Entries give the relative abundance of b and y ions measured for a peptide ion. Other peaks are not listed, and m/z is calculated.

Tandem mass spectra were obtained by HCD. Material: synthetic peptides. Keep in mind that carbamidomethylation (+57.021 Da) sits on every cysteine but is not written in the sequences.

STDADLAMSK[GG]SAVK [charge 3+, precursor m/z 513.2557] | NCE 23
147.1128:9.0 "y1+"
189.0870:29.0 "b2+"
246.1812:3.0 "y2+"
304.1139:4.0 "b3+"
317.2183:3.0 "y3+"
367.2138:5.0 "y6++"
375.1510:2.0 "b4+"
404.2504:8.0 "y4+"
432.7340:13.0 "y7++"
468.2526:4.0 "y8++"
490.1780:4.0 "b5+"
524.7946:6.0 "y9++"
582.3081:9.0 "y10++"
603.2620:6.0 "b6+"
617.8267:15.0 "y11++"
646.3882:8.0 "y5+"
674.2991:7.0 "b7+"
675.3401:100.0 "y12++"
725.8640:11.0 "y13++"
733.4203:29.0 "y6+"
805.3397:1.0 "b8+"
864.4608:23.0 "y7+"
935.4979:14.0 "y8+"
1048.5819:2.0 "y9+"

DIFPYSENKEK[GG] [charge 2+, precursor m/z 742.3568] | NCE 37
229.1183:82.0 "b2+"
261.1557:28.0 "y1+"
376.1867:4.0 "b3+"
390.1983:14.0 "y2+"
473.2395:3.0 "b4+"
506.2407:3.0 "y7++"
518.2933:45.0 "y3+"
554.7671:34.0 "y8++"
628.3013:6.0 "y9++"
632.3362:40.0 "y4+"
761.3788:17.0 "y5+"
848.4108:100.0 "y6+"
1011.4742:49.0 "y7+"
1108.5270:54.0 "y8+"
1255.5953:3.0 "y9+"

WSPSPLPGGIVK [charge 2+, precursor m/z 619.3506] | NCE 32
147.1128:6.0 "y1+"
246.1812:4.0 "y2+"
274.1186:17.0 "b2+"
285.6841:3.0 "y6++"
342.2262:1.0 "y7++"
390.7525:45.0 "y8++"
416.2867:1.0 "y4+"
434.2686:9.0 "y9++"
473.3082:2.0 "y5+"
482.7949:36.0 "y10++"
526.3110:4.0 "y11++"
570.3610:100.0 "y6+"
683.4450:8.0 "y7+"
780.4978:79.0 "y8+"
867.5298:23.0 "y9+"
964.5826:40.0 "y10+"
1051.6146:7.0 "y11+"

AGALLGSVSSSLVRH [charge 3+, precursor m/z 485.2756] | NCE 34
129.0659:35.0 "b2+"
156.0768:38.0 "y1+"
200.1030:68.0 "b3+"
262.6688:1.0 "y4++"
306.1848:4.0 "y5++"
312.1779:18.0 "y2+"
313.1870:27.0 "b4+"
349.7008:5.0 "y6++"
393.2169:18.0 "y7++"
411.2463:22.0 "y3+"
442.7511:12.0 "y8++"
486.2671:9.0 "y9++"
514.7778:33.0 "y10++"
524.3303:16.0 "y4+"
571.3198:21.0 "y11++"
611.3624:33.0 "y5+"
627.8619:3.0 "y12++"
663.3804:1.0 "y13++"
698.3944:44.0 "y6+"
785.4265:100.0 "y7+"
884.4948:14.0 "y8+"
971.5269:9.0 "y9+"
1028.5483:27.0 "y10+"
1141.6324:4.0 "y11+"
1142.6416:2.0 "b13+"